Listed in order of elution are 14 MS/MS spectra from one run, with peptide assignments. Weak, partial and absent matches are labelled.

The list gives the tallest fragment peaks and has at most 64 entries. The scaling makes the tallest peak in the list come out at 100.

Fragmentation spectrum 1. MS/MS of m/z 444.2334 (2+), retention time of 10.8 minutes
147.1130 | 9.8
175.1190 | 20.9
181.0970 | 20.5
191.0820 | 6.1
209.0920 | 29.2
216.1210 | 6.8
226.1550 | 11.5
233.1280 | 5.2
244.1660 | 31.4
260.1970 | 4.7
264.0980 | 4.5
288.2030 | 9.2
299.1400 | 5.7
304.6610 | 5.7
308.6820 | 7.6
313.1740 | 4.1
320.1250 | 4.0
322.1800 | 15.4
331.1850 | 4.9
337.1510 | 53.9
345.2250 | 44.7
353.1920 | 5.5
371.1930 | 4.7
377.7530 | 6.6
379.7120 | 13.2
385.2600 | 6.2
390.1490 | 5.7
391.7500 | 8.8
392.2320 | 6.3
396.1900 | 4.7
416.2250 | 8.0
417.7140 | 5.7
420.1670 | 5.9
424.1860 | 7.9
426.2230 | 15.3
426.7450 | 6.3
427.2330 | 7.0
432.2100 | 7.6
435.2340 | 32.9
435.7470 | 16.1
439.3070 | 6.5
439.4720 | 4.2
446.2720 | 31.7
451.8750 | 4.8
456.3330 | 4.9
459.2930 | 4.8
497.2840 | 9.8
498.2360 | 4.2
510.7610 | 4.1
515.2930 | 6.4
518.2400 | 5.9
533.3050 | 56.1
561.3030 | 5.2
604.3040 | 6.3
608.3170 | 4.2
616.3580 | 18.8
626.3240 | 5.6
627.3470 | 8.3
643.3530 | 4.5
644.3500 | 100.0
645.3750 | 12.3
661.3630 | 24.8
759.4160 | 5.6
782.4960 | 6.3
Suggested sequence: EPQSTGLR (confidence 0.99)
Chemical formula: C36H62N12O14; Bonds covered: 7 of 7
Peak identities: 175.12 = y1, 209.09 = b2-H2O, 288.20 = y2, 322.18 = y6-H2O++, 331.19 = y6++, 337.15 = b3-H2O, 345.23 = y3, 379.71 = y7++, 424.19 = b4-H2O, 446.27 = y4, 515.29 = y5-H2O, 533.31 = y5, 643.35 = y6-H2O, 661.36 = y6

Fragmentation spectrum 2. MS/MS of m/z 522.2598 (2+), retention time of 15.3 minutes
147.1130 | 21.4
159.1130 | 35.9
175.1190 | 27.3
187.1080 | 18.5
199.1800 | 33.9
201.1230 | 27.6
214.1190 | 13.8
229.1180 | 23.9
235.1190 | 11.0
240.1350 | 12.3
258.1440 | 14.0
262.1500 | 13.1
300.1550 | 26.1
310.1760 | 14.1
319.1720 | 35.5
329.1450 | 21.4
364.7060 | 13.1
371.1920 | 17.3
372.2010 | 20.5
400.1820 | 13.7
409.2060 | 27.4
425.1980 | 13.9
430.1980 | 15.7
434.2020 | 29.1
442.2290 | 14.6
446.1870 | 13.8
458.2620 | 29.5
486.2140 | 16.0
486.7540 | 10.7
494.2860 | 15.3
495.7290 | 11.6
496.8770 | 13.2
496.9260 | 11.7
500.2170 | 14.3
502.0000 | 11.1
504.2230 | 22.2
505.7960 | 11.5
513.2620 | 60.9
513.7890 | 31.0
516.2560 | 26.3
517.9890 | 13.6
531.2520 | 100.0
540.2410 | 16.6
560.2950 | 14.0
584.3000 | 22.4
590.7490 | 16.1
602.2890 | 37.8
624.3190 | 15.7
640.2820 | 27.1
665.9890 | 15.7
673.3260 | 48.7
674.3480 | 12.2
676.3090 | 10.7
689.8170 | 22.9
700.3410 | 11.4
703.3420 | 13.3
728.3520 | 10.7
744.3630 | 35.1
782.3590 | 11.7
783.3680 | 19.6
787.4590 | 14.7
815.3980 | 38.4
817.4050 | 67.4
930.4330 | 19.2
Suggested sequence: no confident match

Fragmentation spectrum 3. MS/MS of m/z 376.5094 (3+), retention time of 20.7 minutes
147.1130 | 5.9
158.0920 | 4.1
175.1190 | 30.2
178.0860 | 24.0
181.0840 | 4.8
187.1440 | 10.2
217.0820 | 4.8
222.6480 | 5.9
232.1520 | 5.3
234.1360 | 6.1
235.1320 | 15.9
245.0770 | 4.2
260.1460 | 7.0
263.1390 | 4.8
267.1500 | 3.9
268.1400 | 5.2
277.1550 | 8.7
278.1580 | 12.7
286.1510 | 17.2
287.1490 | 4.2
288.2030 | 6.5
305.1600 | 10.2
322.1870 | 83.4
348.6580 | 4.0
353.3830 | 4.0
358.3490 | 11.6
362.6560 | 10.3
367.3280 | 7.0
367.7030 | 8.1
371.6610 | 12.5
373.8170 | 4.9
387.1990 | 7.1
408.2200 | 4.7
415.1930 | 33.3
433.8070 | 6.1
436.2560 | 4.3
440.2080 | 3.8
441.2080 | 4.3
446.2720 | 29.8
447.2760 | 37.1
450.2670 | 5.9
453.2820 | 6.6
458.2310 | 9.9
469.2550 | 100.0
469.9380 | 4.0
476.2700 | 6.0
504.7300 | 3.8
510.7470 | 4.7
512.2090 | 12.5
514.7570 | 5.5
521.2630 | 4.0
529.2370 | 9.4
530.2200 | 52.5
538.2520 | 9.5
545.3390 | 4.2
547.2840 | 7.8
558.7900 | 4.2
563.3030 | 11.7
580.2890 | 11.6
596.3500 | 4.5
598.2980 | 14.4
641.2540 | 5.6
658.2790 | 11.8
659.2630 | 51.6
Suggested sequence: REEDGHQEK (confidence 0.25)
Peak identities: 147.11 = y1, 268.14 = b2-H2O, 286.15 = b2, 362.66 = b6++, 387.20 = a3, 415.19 = b3, 512.21 = b4-H2O, 530.22 = b4, 580.29 = y5-H2O, 598.30 = y5

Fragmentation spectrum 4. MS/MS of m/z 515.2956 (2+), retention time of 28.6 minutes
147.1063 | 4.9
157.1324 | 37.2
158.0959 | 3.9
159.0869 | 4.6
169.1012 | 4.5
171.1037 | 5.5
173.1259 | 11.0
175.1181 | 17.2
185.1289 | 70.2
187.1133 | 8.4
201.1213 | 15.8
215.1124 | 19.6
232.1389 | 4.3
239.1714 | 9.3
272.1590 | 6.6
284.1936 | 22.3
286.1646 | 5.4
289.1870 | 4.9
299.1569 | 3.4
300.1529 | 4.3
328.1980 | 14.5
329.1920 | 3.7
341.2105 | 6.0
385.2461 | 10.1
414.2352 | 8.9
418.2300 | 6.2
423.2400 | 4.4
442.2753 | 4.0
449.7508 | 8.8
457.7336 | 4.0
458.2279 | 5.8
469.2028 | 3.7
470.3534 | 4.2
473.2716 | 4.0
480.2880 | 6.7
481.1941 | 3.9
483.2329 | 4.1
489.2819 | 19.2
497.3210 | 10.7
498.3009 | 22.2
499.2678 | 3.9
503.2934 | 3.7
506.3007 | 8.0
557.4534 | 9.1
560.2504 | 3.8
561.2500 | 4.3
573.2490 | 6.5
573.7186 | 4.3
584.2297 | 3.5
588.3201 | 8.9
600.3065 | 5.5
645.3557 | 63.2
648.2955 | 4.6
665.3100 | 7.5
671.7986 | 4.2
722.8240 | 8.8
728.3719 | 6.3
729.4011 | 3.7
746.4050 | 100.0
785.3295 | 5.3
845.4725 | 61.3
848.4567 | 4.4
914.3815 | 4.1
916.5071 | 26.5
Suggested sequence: no reliable match
Some peaks fit a peptide that may have been co-isolated: LAVTGVAEAAK, 2+, precursor 515.30. Ions: 185.13 = b2, 289.19 = y3, 385.25 = b4, 418.23 = y4, 645.36 = y7, 746.41 = y8, 845.47 = y9, 916.51 = y10

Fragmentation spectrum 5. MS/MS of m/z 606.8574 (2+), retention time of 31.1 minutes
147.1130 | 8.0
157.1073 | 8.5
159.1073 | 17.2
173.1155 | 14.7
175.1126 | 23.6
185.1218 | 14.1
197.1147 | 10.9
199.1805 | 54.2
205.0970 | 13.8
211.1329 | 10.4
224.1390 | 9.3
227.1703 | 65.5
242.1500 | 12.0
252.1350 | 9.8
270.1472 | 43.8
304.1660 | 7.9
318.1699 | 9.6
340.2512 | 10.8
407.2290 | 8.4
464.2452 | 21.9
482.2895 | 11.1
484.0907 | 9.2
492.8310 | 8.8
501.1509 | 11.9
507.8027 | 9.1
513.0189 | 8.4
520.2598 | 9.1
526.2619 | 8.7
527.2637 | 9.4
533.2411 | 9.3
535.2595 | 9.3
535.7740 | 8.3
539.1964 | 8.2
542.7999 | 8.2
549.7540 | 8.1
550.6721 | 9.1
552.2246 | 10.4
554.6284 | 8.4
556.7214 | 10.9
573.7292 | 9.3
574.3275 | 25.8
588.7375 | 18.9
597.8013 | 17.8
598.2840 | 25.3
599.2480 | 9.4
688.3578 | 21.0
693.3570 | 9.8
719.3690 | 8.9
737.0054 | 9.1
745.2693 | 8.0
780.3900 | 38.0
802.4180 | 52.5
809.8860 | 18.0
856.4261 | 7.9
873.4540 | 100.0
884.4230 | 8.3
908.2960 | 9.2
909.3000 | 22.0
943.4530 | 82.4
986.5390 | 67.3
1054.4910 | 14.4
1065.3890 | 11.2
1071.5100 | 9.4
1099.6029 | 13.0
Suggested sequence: ILIANNGTAAVR (confidence 0.90)
Chemical formula: C52H93N17O16; Bonds covered: 4 of 11
Peak identities: 157.11 = y1-H2O, 199.18 = a2, 242.15 = internal AAV, 574.33 = y6, 802.42 = y8, 856.43 = y9-NH3, 873.45 = y9, 986.54 = y10

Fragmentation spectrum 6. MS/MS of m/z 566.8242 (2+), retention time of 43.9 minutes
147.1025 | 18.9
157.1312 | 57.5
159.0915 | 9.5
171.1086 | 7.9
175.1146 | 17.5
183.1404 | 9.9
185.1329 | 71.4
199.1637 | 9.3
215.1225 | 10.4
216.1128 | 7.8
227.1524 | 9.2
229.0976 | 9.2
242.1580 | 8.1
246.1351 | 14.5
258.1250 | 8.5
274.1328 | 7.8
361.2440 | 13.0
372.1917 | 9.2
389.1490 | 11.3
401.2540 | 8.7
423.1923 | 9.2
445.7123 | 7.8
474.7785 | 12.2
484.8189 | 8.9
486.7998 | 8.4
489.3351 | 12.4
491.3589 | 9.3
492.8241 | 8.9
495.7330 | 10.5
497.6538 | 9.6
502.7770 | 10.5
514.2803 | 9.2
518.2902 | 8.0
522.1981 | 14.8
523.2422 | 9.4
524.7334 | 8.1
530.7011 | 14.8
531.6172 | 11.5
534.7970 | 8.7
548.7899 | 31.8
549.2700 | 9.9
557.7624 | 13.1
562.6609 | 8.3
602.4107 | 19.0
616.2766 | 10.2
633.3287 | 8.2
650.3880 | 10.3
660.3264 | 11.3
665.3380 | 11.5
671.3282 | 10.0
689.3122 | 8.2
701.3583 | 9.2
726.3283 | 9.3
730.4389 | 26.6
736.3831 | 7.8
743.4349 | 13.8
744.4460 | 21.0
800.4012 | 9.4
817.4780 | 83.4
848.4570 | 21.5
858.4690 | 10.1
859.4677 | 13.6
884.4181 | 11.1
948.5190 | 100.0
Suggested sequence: ALMSQLQTLK (confidence 0.90)
Chemical formula: C49H89N13O15S; Bonds covered: 4 of 9
Peak identities: 157.13 = a2, 361.24 = y3, 730.44 = y6, 817.48 = y7, 948.52 = y8

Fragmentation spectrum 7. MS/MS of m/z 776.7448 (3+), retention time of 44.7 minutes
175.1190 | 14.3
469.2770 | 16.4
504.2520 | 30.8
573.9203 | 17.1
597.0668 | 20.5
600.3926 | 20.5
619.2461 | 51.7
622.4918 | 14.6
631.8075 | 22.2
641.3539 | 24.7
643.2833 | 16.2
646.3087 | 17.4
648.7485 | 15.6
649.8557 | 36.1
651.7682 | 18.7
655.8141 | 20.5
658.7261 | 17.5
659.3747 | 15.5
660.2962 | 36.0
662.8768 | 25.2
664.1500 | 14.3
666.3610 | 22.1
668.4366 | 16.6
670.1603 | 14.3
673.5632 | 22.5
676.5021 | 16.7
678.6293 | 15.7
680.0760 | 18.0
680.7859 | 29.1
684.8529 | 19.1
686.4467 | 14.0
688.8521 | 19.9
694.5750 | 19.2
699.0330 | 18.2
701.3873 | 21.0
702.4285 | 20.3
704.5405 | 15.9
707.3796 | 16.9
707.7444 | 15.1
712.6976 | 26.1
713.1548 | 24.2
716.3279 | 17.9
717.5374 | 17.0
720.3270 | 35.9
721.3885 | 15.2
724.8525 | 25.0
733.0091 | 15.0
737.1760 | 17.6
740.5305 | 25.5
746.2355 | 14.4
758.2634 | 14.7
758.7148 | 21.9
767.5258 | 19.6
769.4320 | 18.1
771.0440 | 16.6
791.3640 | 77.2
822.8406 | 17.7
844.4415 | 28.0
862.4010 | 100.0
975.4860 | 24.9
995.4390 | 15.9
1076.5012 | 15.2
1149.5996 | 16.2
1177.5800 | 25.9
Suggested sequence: KPTAAPLANSSLTTLAATDGGAGSR (confidence 0.90)
Chemical formula: C97H166N30O36; Bonds covered: 8 of 24
Peak identities: 175.12 = y1, 469.28 = b5, 504.25 = y6, 720.33 = y8, 769.43 = b16++, 791.36 = y9, 862.40 = y10, 975.49 = y11, 1177.58 = y13

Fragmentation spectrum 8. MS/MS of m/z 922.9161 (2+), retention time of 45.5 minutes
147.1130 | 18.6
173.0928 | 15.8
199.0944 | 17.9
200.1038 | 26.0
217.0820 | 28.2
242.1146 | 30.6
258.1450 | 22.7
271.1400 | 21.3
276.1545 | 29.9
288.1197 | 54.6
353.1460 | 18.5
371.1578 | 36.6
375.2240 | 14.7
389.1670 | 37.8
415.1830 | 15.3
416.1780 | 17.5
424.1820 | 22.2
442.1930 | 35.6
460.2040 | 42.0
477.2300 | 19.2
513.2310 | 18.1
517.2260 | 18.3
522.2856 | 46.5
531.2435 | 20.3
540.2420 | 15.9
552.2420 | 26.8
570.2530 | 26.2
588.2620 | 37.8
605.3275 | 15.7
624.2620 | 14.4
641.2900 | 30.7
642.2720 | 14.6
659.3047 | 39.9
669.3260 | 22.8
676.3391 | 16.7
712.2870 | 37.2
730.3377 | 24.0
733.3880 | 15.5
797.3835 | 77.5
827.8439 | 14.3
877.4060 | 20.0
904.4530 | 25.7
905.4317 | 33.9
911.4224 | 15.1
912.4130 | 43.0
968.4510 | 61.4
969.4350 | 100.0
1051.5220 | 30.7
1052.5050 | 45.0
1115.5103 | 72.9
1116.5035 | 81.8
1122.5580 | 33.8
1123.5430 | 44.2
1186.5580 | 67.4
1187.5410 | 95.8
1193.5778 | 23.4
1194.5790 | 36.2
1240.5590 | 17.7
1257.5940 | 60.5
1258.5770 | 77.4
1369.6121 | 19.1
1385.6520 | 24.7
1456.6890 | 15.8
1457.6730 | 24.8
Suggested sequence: not identified
Some peaks fit a peptide that may have been co-isolated: ATSEAQAAFGNGAM[+15.9949]FVEK, 2+, precursor 922.93. Ions: 147.11 = y1, 173.09 = b2, 276.15 = y2, 375.22 = y3, 389.17 = b4, 460.20 = b5, 588.26 = b6, 669.33 = y5, 730.34 = b8, 797.38 = y7, 877.41 = b9, 968.45 = y9, 1186.56 = y11, 1257.59 = y12, 1385.65 = y13, 1456.69 = y14

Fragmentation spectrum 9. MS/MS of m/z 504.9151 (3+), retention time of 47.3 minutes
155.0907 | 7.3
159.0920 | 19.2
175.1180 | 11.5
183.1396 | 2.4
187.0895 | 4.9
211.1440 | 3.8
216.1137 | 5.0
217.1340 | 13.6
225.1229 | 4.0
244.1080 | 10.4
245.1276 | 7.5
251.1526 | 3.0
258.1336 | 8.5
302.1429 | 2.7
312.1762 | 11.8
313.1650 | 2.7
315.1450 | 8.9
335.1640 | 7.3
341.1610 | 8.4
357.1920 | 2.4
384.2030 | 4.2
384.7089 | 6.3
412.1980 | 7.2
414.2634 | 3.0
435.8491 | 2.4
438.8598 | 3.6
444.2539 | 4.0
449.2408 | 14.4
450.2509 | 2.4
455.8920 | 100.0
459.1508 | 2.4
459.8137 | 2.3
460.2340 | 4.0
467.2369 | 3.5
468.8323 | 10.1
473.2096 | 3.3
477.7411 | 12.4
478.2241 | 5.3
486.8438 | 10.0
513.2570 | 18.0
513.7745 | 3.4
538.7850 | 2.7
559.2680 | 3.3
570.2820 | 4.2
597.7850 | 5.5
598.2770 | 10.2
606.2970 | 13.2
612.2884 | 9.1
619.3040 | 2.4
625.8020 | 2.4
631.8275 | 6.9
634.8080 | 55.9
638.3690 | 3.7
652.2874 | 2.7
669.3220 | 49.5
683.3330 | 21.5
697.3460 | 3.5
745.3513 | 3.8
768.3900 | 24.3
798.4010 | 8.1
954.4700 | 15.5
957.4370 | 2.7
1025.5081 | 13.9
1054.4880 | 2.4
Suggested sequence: FPGWAWVGYHHR (confidence 0.99)
Chemical formula: C75H93N21O14; Bonds covered: 10 of 11
Peak identities: 159.09 = immonium W, 175.12 = y1, 216.11 = internal GW-CO, 217.13 = a2, 225.12 = y3++, 244.11 = internal GW, 245.13 = b2, 312.18 = y2, 315.15 = internal GWA, 335.16 = y5++, 341.16 = internal PGW, 357.19 = internal AWV, 412.20 = internal PGWA, 449.24 = y3, 455.89 = y11+++, 477.74 = y7++, 513.26 = y8++, 559.27 = b5, 597.79 = y9-NH3++, 598.28 = internal PGWAW, 606.30 = y9++, 634.81 = y10++, 652.29 = y5-NH3, 669.32 = y5, 683.33 = y11++, 697.35 = internal PGWAWV, 745.35 = b6, 768.39 = y6, 954.47 = y7, 1025.51 = y8

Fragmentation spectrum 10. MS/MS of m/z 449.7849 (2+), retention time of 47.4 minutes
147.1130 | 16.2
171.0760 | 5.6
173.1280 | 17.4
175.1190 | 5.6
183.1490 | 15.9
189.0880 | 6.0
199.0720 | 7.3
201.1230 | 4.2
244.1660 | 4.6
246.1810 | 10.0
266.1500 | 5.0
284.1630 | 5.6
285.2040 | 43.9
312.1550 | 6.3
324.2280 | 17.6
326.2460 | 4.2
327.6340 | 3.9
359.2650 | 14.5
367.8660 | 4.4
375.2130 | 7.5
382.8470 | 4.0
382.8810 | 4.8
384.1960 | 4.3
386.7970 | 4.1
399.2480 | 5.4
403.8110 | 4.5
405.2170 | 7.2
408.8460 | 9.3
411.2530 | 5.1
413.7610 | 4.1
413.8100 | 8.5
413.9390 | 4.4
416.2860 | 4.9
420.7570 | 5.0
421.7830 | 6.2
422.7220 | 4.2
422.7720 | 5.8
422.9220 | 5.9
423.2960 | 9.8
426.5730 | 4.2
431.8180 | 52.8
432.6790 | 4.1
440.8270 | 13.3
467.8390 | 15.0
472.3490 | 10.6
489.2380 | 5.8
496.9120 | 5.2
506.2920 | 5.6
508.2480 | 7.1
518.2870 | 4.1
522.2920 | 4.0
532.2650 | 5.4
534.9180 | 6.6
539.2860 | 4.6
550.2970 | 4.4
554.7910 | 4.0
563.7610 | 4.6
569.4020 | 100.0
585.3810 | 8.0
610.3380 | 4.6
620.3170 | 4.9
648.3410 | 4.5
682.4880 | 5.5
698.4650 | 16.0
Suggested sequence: ESLPLLVK (confidence 0.99)
Chemical formula: C42H75N9O12; Bonds covered: 6 of 7
Peak identities: 147.11 = y1, 189.09 = a2, 199.07 = b2-H2O, 246.18 = y2, 285.20 = y5++, 312.16 = b3-H2O, 324.23 = internal LPL, 326.25 = internal LLV, 359.27 = y3, 423.30 = internal PLLV, 472.35 = y4, 522.29 = b5-H2O, 569.40 = y5, 682.49 = y6

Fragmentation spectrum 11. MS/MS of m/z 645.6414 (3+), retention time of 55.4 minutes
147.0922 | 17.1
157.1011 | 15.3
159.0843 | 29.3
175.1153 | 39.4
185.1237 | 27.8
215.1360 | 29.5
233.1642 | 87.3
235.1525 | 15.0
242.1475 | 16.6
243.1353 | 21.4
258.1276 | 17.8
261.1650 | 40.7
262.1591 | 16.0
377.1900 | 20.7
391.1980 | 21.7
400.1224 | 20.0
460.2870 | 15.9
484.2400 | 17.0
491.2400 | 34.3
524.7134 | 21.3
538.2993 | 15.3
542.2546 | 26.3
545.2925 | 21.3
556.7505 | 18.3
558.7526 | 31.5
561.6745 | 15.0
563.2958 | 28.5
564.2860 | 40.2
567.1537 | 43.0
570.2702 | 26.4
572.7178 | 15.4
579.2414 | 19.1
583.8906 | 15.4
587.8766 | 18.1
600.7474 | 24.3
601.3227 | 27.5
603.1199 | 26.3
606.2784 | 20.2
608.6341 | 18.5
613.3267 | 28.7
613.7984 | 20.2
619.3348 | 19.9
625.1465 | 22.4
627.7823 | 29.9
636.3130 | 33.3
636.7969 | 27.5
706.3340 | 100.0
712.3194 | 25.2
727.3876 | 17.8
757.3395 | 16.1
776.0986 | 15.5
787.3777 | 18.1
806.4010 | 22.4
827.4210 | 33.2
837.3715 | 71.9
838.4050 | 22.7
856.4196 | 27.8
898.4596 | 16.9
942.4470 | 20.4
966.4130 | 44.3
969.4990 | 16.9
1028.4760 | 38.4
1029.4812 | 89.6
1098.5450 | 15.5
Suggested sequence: AANAGGVAVSGLEMSQNAMR with an M+1 precursor (confidence 0.90)
Chemical formula: C77H132N26O28S2; Bonds covered: 4 of 19
Peak identities: 491.24 = y4, 706.33 = y6, 837.37 = y7, 838.41 = b11-NH3, 966.41 = y8

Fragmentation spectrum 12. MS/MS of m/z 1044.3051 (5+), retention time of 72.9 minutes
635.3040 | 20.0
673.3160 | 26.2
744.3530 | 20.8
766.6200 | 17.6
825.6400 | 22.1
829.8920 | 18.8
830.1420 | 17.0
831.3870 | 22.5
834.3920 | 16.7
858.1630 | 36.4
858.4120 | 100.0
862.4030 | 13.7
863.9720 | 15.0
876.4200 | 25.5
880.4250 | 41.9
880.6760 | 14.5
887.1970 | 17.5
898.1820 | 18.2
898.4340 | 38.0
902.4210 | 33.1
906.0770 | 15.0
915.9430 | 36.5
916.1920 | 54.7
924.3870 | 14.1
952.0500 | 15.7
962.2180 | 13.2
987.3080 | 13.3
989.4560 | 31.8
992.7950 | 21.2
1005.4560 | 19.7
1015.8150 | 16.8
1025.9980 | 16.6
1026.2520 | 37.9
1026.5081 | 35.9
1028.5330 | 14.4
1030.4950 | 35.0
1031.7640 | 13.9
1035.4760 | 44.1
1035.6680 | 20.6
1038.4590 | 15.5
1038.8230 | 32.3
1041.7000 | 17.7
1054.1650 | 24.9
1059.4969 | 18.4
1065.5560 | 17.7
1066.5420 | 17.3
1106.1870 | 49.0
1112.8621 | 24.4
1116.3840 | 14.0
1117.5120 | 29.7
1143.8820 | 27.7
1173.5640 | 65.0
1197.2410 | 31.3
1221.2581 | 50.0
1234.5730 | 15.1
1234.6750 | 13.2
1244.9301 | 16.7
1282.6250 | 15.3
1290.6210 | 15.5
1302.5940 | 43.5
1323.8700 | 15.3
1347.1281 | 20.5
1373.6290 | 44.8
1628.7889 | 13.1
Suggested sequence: no peptide assigned

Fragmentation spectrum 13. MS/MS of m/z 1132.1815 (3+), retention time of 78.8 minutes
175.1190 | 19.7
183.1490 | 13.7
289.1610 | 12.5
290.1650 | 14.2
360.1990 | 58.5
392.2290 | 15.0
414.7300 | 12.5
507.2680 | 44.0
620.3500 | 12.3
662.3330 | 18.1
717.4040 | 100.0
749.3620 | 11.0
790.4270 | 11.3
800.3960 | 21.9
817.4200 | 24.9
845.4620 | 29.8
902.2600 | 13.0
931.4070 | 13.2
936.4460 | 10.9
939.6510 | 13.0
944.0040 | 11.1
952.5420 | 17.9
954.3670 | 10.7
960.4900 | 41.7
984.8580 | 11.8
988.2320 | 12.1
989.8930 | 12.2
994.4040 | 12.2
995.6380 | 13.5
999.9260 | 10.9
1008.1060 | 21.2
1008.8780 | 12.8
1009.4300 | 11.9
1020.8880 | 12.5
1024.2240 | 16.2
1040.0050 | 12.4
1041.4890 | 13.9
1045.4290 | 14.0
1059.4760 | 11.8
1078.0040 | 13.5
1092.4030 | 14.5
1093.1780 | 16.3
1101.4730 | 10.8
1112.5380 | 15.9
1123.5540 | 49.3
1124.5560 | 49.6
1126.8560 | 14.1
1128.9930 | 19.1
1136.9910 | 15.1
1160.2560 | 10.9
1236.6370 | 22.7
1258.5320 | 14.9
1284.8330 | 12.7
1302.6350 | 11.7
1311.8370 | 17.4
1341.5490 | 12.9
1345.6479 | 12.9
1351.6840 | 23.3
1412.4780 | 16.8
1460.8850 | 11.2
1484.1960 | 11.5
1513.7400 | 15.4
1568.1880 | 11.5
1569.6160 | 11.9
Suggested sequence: LFNQSAGVDSGFDGGNDEAYNLYDQPLFANR (confidence 0.90)
Chemical formula: C149H212N40O52; Bonds covered: 12 of 30
Peak identities: 175.12 = y1, 289.16 = y2, 360.20 = y3, 507.27 = y4, 620.35 = y5, 717.40 = y6, 800.40 = b8-NH3, 817.42 = b8, 845.46 = y7, 960.49 = y8, 1059.48 = b11-NH3, 1123.55 = y9, 1124.56 = y9 M+1, 1236.64 = y10, 1513.74 = y12

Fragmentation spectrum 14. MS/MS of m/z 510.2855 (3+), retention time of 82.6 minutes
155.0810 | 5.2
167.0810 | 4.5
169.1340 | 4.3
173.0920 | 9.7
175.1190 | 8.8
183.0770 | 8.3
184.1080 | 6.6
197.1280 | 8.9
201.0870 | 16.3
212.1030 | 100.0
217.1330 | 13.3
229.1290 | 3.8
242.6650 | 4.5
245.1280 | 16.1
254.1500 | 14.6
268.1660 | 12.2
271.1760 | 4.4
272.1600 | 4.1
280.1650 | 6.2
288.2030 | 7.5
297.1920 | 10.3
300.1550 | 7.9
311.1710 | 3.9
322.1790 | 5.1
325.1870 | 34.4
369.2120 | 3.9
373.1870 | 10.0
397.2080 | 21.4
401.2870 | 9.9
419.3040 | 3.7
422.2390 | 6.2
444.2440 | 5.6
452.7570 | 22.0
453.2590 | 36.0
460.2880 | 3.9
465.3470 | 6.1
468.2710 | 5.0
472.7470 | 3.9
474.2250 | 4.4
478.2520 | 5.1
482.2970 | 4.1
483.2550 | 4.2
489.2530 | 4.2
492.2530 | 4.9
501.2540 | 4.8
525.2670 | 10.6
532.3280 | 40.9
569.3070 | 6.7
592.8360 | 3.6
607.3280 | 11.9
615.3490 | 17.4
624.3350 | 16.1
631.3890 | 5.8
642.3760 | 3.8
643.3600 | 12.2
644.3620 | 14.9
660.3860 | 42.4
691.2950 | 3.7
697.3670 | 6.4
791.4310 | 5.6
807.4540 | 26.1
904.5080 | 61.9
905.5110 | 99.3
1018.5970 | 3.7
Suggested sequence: EAVPNIPFQMLLR with an M+1 precursor (confidence 0.90)
Chemical formula: C70H114N18O18S; Bonds covered: 10 of 12
Peak identities: 173.09 = a2, 175.12 = y1, 183.08 = b2-H2O, 201.09 = b2, 268.17 = internal AVP, 271.18 = y2-NH3, 272.16 = a3, 288.20 = y2, 300.16 = b3, 311.17 = internal VPN, 325.19 = internal PNI, 369.21 = a4, 373.19 = internal PFQ, 397.21 = b4, 401.29 = y3, 422.24 = internal PNIP, 444.24 = y7-NH3++, 452.76 = y7++, 453.26 = y7++ M+1, 532.33 = y4, 569.31 = internal PNIPF, 624.34 = b6, 643.36 = y5-NH3, 644.36 = y5-NH3 M+1, 660.39 = y5, 697.37 = internal PNIPFQ, 807.45 = y6, 904.51 = y7, 905.51 = y7 M+1

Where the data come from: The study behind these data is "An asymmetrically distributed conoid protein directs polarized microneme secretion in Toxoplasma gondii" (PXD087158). In terms of species, the sample is from Toxoplasma gondii ME49. Proximity-labelling proteomics in Toxoplasma gondii to map protein neighbourhoods of the inner conoid. CF5-TurboID samples were compared with cytosolic TurboID controls, and N- and C-terminal ICAT TurboID fusions were compared with matching controls, with two to three biological replicates each. Sample details: extract: streptavidin enrichment of biotinylated proteins, in-gel tryptic digest. Proteins were proteolysed with trypsin.